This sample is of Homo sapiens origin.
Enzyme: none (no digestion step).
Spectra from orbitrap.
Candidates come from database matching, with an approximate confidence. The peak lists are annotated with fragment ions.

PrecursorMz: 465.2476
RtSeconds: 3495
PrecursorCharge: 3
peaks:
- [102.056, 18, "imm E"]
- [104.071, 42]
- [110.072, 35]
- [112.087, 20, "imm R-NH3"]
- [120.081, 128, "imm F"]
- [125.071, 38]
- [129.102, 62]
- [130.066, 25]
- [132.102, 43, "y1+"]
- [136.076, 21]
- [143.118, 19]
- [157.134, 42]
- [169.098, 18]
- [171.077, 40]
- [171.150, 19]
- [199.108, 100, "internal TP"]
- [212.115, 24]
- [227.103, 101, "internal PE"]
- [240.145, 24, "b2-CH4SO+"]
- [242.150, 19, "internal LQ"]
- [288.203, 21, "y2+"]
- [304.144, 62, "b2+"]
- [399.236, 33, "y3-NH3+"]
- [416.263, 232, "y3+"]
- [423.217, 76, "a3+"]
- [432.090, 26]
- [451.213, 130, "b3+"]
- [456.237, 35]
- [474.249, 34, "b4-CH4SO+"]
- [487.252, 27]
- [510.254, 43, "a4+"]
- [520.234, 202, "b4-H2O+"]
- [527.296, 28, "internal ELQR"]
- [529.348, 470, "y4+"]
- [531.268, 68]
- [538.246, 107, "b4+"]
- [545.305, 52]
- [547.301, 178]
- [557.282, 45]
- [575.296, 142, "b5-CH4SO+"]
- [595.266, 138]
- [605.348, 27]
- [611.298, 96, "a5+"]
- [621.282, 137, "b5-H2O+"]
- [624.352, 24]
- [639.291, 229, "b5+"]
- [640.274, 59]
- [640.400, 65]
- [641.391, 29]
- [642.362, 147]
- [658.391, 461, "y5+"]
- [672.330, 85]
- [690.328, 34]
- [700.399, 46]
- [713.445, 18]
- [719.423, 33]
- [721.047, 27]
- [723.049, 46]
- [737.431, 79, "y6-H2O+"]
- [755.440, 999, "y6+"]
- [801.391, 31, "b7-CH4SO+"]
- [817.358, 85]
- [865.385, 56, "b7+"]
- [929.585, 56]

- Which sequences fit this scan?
  RM(ox)FSTPELQRL
Reliability: firm